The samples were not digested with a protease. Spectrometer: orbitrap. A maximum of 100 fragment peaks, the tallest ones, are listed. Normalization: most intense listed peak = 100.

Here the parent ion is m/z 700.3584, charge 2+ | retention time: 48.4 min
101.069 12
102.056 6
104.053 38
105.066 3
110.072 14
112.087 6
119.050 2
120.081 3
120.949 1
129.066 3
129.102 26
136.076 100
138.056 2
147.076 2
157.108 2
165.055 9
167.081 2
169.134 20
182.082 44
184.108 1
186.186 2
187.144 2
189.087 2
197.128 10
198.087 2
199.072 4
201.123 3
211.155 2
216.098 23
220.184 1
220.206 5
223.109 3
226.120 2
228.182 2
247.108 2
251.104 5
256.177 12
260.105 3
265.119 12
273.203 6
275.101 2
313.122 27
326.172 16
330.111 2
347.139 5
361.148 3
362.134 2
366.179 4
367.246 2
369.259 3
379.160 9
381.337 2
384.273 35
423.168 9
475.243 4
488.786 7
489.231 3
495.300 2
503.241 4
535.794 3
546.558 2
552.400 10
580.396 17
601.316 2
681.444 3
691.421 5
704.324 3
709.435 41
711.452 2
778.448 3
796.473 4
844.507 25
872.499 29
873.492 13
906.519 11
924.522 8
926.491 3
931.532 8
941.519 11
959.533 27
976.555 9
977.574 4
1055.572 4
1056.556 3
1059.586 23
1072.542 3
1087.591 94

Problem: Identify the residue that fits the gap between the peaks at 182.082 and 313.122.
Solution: A residue mass of 131.040, that of methionine (M), matches the observed gap of 131.040.

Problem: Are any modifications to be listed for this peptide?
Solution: No, there is none to report.

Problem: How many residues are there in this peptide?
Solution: The peptide is 11 residues long.

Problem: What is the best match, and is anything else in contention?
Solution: RVKPVEYSQMY, 0.99

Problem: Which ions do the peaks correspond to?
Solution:
ion	m/z
imm(Y)	136.076
b9	1087.591
y1	182.082
b6	709.435
imm(M)	104.053
b3	384.273
b7	872.499
y2	313.122
b8	959.533
a7	844.507
int SQ	216.098
int PV-28	169.134
b5	580.396
int PVE	326.172
b2	256.177
b8-18	941.519
a5	552.400
int PV	197.128
int YSQ	379.160
y3-18	423.168
a8	931.532
imm(E)	102.056
imm(R-17)	112.087
int YS	251.104
b6-18	691.421
int SQM	347.139
a6	681.444
int YS-28	223.109
int QM	260.105
int YSQ-18	361.148
int PVEYSQ	704.324
b3-17	367.246
a2	228.182
int SQ-18	198.087

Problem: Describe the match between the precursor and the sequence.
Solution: m/z (calc) = 700.3556; error = +4.1 ppm.

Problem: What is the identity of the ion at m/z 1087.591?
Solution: The ion at m/z 1087.591 is b9, corresponding to the first 9 residues (RVKPVEYSQ), charge 1+.